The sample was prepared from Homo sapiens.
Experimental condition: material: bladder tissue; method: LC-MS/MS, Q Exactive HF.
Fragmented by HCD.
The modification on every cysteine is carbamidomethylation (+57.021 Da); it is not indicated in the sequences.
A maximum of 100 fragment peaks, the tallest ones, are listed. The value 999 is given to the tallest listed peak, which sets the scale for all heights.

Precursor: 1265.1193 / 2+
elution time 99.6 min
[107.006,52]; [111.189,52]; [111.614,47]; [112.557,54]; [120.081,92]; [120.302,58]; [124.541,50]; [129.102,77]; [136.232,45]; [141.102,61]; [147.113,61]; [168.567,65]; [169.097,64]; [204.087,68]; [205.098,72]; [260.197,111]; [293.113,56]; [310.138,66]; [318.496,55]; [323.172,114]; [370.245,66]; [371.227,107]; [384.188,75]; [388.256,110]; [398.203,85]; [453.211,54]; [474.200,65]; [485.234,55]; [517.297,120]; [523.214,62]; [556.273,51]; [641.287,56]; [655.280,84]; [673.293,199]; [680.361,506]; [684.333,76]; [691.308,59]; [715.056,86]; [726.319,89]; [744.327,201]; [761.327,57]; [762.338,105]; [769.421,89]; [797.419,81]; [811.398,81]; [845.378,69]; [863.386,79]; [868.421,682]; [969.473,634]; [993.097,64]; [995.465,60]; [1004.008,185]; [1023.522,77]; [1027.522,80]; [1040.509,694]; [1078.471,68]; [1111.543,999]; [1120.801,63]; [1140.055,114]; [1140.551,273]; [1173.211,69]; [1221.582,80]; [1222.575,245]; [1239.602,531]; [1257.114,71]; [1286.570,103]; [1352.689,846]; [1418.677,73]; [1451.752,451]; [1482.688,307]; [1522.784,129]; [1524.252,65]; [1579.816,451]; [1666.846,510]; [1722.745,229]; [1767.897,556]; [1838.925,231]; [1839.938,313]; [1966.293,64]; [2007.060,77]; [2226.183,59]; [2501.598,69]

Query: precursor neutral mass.
M = (m/z − 1.00728) × 2 = 2528.224 Da.

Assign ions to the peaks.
[(147.113, "y1+"), (260.197, "y2+"), (388.256, "y3+"), (517.297, "y4+"), (680.361, "y5+"), (811.398, "y6+"), (868.421, "y7+"), (969.473, "y8+"), (1040.509, "y9+"), (1111.543, "y10+"), (1239.602, "y11+"), (1352.689, "y12+"), (1451.752, "y13+"), (1522.784, "y14+"), (1579.816, "y15+"), (1666.846, "y16+"), (1767.897, "y17+"), (1838.925, "y18+"), (1004.008, "y20++"), (205.098, "b2+"), (523.214, "b6+"), (691.308, "b8+"), (762.338, "b9+"), (863.386, "b10+"), (1078.471, "b13+"), (1418.677, "b16+"), (129.102, "y1-H2O+"), (370.245, "y3-H2O+"), (371.227, "y3-NH3+"), (1221.582, "y11-H2O+"), (1222.575, "y11-NH3+"), (1023.522, "y21-H2O++"), (673.293, "b8-H2O+"), (744.327, "b9-H2O+"), (845.378, "b10-H2O+"), (141.102, "int. PA-CO"), (169.097, "int. PA"), (293.113, "int. YE"), (485.234, "int. PAATSG"), (120.081, "imm(F)"), (1839.938, "y18+ isotope")]

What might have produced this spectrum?
GFSSSGPAATSGAVLQAATGMYEQLK, probability 99%

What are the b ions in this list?
b2, b6, b8, b9, b10, b13 and b16.

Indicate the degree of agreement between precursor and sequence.
Theory gives m/z 1265.1181; the error is then +0.9 ppm.

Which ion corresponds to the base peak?
The ion at m/z 1111.543 is y10+, corresponding to the last 10 residues (AATGMYEQLK), charge 1+.

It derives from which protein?
26S proteasome non-ATPase regulatory subunit 8 (PSMD8, P48556), residues 74 to 99.